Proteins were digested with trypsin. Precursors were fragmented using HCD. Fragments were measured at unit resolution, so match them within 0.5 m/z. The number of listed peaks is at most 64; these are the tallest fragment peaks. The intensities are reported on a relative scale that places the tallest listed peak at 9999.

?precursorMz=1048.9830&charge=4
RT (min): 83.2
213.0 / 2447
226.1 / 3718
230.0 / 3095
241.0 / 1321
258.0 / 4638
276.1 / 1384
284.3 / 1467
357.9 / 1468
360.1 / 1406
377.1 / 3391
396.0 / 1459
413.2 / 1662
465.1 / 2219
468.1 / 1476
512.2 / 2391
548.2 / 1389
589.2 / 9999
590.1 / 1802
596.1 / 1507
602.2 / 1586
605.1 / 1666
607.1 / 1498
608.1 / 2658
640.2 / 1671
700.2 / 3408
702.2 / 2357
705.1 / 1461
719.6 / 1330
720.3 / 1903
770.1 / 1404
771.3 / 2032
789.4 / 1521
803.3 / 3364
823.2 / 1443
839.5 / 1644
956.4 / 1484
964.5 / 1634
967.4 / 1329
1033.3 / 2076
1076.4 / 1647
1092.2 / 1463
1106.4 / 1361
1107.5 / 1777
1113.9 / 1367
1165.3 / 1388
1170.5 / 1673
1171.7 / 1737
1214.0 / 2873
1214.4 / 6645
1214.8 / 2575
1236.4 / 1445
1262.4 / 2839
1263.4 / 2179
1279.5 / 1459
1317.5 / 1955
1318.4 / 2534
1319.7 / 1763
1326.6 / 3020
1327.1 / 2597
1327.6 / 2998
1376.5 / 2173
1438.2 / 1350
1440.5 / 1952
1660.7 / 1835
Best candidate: PC(+57.02)FSDLTLDETYVPKPFDGESFTFHADIC(+57.02)TLPDTEK (99%)
Mods: carbamidomethylation on C2 and carbamidomethylation on C29; Elemental formula: C188H274N42O63S2; Calculated mass: 4191.8969 Da; Measured neutral mass: 4191.903 Da; Order not shown by the fragments: P1-C2, F3-D5, T7-T11, P14-K15, F17-F24, A26-D27, I28-C29, T30-L31, P32-D33, E35-K36
Explained peaks:
  230.0 a2
  258.0 b2
  276.1 y2
  360.1 y3-NH3
  377.1 y3
  589.2 y5
  590.1 y5+i
  607.1 b5
  640.2 b11(2+)
  700.2 y12(2+)
  702.2 b6-H2O or y6
  720.3 b6
  803.3 y7
  1076.4 y9
  1092.2 y19(2+) or b19(2+)
  1165.3 y20(2+)
  1214.4 y21(2+)
  1262.4 y11
  1263.4 y11+i
  1279.5 b11
  1317.5 y23-H2O(2+)
  1326.6 y23(2+)
  1376.5 y24(2+)